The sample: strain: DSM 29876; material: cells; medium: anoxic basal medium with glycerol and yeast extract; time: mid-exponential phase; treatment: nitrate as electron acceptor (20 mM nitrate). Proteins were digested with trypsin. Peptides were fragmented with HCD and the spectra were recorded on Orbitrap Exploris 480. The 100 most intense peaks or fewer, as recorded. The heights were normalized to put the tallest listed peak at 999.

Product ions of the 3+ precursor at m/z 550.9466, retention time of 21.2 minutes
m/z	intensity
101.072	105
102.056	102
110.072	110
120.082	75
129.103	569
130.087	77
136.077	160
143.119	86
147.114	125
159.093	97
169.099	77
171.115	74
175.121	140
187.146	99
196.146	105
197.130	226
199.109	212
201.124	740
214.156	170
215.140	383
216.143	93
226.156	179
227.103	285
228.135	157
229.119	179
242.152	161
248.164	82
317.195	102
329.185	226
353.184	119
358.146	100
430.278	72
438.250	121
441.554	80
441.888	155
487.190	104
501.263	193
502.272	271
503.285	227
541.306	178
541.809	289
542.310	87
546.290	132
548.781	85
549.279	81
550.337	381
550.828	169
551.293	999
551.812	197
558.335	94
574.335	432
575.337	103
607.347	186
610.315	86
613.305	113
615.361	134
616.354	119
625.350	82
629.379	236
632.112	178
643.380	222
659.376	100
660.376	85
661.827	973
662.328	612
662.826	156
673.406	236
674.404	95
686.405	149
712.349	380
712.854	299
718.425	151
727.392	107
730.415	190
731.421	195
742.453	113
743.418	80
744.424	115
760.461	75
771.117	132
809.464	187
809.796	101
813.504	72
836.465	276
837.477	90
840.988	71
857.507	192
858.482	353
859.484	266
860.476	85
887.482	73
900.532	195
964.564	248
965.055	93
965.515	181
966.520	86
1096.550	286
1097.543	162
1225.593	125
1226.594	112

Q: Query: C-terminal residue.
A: Lysine, i.e. K.

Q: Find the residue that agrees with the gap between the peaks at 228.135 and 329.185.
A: The residue mass of threonine (T) is 101.048, which matches the gap of 101.050.

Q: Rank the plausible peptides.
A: {"GGITPEMEYVAAREK": "99%"}

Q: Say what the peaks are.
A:
* 661.827 = y11++
* 662.328 = y11++ isotope
* 129.103 = y1-H2O
* 574.335 = y5
* 712.349 = y12++
* 712.854 = y12++ isotope
* 1096.550 = y9
* 836.465 = y7
* 673.406 = y6
* 503.285 = y4
* 329.185 = b4
* 965.515 = y8
* 242.152 = internal VAA
* 136.077 = imm Y
* 228.135 = b3
* 662.826 = y11++ 2nd isotope
* 147.114 = y1
* 1225.593 = y10
* 613.305 = y10++
* 1226.594 = y10 isotope
* 487.190 = internal PEME
* 575.337 = y5 isotope
* 102.056 = imm E
* 358.146 = internal PEM
* 674.404 = y6 isotope
* 966.520 = y8 isotope
* 548.781 = y9++
* 549.279 = y9++ isotope
* 130.087 = y1-NH3
Looks chimeric with: TTSALGAALAAR, charge 2, m/z 551.82; its peaks: y1 175.121, y3 317.195, y4 430.278, y7 629.379, y9 813.504, y10 900.532